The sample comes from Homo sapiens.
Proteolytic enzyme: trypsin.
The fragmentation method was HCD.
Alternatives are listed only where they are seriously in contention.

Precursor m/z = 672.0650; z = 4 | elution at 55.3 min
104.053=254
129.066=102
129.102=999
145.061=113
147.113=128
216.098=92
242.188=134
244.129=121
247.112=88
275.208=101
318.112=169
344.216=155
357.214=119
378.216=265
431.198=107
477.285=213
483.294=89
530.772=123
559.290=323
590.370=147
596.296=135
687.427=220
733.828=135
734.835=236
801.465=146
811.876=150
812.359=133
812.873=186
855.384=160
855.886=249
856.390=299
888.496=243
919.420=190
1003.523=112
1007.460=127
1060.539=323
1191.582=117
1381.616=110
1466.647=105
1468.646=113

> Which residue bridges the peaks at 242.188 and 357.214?
The gap is 115.026, which matches aspartate (D), residue mass 115.027.

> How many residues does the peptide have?
It has 28 residues.

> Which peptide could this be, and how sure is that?
IKDAMICAGASGVSSCMGDSGGPLVCKK
Conf.: secure

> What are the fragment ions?
M immonium: 104.053
int. AG: 129.066
y1-H2O: 129.102
int. SG: 145.061
y1: 147.113
int. GAS: 216.098
b2: 242.188
int. KD: 244.129
y2: 275.208
int. DAM: 318.112
y6++: 344.216
b3: 357.214
y3: 378.216
int. DAMI: 431.198
y4: 477.285
y11++: 530.772
b5: 559.290
y5: 590.370
y12++: 596.296
y6: 687.427
y15++: 734.835
y8: 801.465
y17++: 812.873
y18++: 856.390
y9: 888.496
y10: 1003.523
y22++: 1007.460
y11: 1060.539
y12: 1191.582
y14: 1381.616
y15: 1468.646

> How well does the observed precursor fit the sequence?
m/z (calc) = 672.0689; error = -5.8 ppm.

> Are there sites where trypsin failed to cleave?
It contains 2, located after K2 and K27.

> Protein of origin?
Chymotrypsinogen A (P00766, Bos taurus), residues 176 to 203.